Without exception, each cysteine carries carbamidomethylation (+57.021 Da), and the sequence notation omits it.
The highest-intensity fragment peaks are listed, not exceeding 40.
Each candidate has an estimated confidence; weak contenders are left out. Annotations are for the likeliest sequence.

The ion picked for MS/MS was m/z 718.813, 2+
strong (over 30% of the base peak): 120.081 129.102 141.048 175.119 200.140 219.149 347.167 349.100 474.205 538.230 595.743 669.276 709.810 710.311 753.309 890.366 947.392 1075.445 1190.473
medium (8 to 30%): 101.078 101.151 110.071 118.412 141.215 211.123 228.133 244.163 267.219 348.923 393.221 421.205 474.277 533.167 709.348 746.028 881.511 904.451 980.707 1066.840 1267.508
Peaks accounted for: 175.119 y1 +R | 347.167 y3 +GD | 753.309 y6 +NYE | 890.366 y7 +H | 947.392 y8 +G | 474.205 y8++ | 1075.445 y10 +GA | 538.230 y10++ | 1190.473 y11 +D | 595.743 y11++ | 669.276 y12++ +F | 219.149 a2 | 709.810 prec-H2O++ | 710.311 prec-NH3++ | 110.071 imm. H | 120.081 imm. F
Interpretation: VFDGAGHNYEGDR
Conf.: 0.99
Molecular formula: C61H85N19O22 | Theoretical neutral mass: 1435.6117 Da | Intensity explained: 59% | Backbone bonds with an ion: 8 of 12 | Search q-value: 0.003 | Measured neutral mass: 1435.611 Da | Order not shown by the fragments: G4-A5, N8-E10, G11-D12

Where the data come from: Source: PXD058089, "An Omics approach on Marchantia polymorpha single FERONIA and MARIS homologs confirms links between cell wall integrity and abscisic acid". The biological source of the sample is Marchantia polymorpha. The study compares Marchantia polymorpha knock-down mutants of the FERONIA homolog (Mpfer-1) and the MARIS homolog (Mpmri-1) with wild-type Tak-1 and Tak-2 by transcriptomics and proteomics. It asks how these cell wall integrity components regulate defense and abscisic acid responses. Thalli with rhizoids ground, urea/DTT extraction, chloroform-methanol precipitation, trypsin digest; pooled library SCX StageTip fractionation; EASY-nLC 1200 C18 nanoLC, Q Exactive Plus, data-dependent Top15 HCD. Sample conditions: run type: fraction series; material: thallus with rhizoids; pooled conditions: Tak-1, Tak-2, Mpfer-1, Mpmri-1; extract: strong cation exchange fractionation; fraction: SCX fraction 7. Proteolysis was carried out with trypsin. MS instrument: Q Exactive Plus | fragmentation: HCD.